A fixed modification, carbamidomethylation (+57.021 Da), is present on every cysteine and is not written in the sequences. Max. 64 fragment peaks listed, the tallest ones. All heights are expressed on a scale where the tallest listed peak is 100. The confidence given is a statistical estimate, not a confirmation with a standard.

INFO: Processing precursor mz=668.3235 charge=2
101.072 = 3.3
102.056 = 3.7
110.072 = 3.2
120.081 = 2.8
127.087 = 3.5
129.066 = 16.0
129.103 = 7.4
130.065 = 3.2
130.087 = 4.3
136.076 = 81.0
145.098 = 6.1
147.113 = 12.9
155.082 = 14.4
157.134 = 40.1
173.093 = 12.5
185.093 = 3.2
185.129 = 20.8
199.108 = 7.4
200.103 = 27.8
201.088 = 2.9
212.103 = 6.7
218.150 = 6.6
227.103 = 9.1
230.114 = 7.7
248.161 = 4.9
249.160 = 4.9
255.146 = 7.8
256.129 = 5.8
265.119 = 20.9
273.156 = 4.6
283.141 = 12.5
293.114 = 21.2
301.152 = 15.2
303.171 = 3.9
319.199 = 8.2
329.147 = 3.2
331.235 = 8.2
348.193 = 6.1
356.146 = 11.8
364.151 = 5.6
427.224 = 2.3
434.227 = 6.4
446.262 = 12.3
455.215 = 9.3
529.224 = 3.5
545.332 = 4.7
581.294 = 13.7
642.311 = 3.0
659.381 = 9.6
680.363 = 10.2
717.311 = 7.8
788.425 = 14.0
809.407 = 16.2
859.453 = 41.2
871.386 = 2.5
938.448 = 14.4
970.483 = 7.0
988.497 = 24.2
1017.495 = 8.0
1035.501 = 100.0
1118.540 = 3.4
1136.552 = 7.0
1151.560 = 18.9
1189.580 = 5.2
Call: AGATPEEVFDATK [0.99]
Monoisotopic mass: 1334.6354 Da; Matched intensity: 44%; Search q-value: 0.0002; Protein: Carbamoyl phosphate synthase large chain (carB, A0ABY3ZFN0); Position in protein: 447-459; Organism: Streptomyces rimosus; Neutral mass: 1334.632 Da; Residues whose order the peaks leave open: A1-G2
Peak annotations: a_2 = 101.072, imm. E = 102.056, imm. F = 120.081, b_2 = 129.066, y_1-H2O = 129.103, y_1-NH3 = 130.087, y_1 = 147.113, b_3 = 200.103, internal-GAT-H2O = 212.103, internal-GAT = 230.114, y_2 = 248.161, a_4 = 273.156, b_4-H2O = 283.141, b_4 = 301.152, y_3 = 319.199, internal-PEE = 356.146, y_4 = 434.227, internal-PEEV = 455.215, y_5 = 581.294, y_6 = 680.363, internal-PEEVFD = 717.311, y_7 = 809.407, y_8 = 938.448, y_9-H2O = 1017.495, y_9 = 1035.501, y_10-H2O = 1118.540, y_10 = 1136.552, y_11-H2O = 1189.580

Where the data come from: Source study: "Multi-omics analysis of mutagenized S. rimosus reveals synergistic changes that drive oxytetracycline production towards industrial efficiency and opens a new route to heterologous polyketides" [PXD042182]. The sample derives from Streptomyces rimosus subsp. rimosus. The sample: material: cells. Digested with trypsin. Recorded on Q Exactive HF. Peaks come from MaxQuant's processed lists, in which most multiply charged fragments are given as 1+.